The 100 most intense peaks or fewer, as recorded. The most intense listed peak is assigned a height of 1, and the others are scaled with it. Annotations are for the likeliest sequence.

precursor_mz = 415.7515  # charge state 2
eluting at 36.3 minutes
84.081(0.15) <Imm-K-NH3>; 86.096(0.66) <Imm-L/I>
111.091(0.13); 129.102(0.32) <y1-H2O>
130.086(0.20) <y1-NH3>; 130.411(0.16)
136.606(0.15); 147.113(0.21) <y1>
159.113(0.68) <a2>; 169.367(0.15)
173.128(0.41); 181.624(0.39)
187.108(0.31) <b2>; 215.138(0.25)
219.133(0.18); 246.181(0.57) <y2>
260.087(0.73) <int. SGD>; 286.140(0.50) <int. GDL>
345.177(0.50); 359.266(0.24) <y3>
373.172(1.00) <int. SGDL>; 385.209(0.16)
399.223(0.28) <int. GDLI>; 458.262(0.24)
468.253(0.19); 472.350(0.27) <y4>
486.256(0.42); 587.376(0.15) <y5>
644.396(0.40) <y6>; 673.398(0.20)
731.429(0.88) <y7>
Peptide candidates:
1. VSGDLIVK | 0.99
Molecular formula: C37H67N9O12; Theoretical neutral mass: 829.4909 Da; Cleavages seen: 7 of 7; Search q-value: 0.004; Cleavage: one end was not made by the enzyme; Order not fixed by the main ion series: none

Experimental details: The sample was prepared from Arabidopsis thaliana. Conditions of this sample: genotype: DCS2 overexpression (YFP tag); treatment: immunoprecipitation bait DCS2 (YFP tag). Digestion enzyme: trypsin. Measured on Orbitrap Fusion (HCD).